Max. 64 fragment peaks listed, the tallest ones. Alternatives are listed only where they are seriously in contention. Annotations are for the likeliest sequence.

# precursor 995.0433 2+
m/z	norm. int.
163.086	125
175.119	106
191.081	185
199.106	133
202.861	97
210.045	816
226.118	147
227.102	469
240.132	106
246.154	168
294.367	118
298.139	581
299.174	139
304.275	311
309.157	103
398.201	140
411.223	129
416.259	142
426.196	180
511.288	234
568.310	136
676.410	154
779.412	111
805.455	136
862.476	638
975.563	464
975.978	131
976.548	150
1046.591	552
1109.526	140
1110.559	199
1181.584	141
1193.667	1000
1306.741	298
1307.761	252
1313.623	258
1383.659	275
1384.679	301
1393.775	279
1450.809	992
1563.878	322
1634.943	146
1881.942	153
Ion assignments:
| m/z | ion |
|---|---|
| 175.119 | y1 |
| 199.106 | internal-PE-CO |
| 226.118 | b3 |
| 227.102 | internal-PE |
| 246.154 | y2 |
| 298.139 | internal-APE |
| 398.201 | a5 |
| 411.223 | internal-PEAL |
| 416.259 | y4 |
| 426.196 | b5 |
| 676.410 | y6 |
| 805.455 | y7 |
| 862.476 | y8 |
| 975.563 | y9 |
| 1046.591 | y10 |
| 1193.667 | y11 |
| 1306.741 | y12 |
| 1393.775 | y13 |
| 1450.809 | y14 |
| 1563.878 | y15 |
| 1634.943 | y16 |
Sequence: GAPEALGSLFALGELFAVAR
Conf.: firm
Mods: none
Error: -0.5 ppm
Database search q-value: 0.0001
Source protein: HEAT repeat-containing protein (TGGT1_280540, S7W9G6)
Location: 1481-1500
Organism: Toxoplasma gondii

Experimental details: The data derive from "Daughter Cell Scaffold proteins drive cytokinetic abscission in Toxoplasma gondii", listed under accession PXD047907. The biological material was derived from Toxoplasma gondii GT1. Recorded for this sample: material: tachyzoites. Protease: trypsin. Instrument of acquisition: Q Exactive.